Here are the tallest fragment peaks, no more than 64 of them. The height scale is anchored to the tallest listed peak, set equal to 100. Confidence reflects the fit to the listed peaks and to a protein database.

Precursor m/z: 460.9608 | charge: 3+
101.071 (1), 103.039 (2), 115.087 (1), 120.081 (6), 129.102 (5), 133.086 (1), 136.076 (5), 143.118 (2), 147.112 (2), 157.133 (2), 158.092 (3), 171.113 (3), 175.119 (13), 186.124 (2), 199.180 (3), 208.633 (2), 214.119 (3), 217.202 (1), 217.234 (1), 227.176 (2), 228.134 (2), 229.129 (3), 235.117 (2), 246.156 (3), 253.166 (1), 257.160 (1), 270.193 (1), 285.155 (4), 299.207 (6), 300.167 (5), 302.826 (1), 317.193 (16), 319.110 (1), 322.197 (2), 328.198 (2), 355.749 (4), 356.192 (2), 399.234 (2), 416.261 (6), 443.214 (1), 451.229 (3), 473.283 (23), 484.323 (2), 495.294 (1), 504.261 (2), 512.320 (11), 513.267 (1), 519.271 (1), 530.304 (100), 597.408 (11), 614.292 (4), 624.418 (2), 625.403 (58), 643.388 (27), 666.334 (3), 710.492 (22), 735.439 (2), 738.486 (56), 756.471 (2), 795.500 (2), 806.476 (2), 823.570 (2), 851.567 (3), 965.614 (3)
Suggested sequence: LRELLIIGGVAAR 99%
Modified residues: none; Share of listed intensity explained: 84%; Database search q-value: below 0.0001; Protein match: ATP-dependent RNA helicase DDX1 (Ddx1, Q91VR5); Taxon: Mus musculus
Peak annotations:
y6 530.304
b5 625.403
b6 738.486
y7 643.388
y5 473.283
a6 710.492
y3 317.193
y1 175.119
a5 597.408
b4 512.320
y4 416.261
y3-NH3 300.167
internal-GGVA 285.155
internal-LL-CO 199.180
b7 851.567
internal-IG 171.113
internal-GGV 214.119
y2-NH3 229.129
y2 246.156
b9 965.614
y1-NH3 158.092
b3 399.234
y7++ 322.197
a4 484.323
internal-IGG 228.134
y8 756.471
y4++ 208.633
internal-IG-CO 143.118
internal-LL 227.176
b2 270.193
b4-NH3 495.294
b2-NH3 253.166

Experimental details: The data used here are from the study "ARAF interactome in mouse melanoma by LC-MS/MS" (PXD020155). The sample originates from Mus musculus. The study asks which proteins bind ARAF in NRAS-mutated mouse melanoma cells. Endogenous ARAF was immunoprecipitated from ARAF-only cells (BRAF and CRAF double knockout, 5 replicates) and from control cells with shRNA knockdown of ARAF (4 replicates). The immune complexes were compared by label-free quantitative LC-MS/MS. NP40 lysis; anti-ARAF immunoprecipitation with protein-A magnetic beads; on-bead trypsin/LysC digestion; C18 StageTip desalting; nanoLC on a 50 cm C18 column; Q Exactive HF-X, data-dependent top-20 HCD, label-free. Experimental condition: strain: NRAS-mutated mouse melanoma cells; material: cultured melanoma cells; medium: HAM F-12 with 10% fetal bovine serum; extract: anti-ARAF immunoprecipitation, on-bead tryptic digest. Protease for the digest: trypsin. The mass spectrometer used was Q Exactive HF-X, with HCD as the fragmentation method.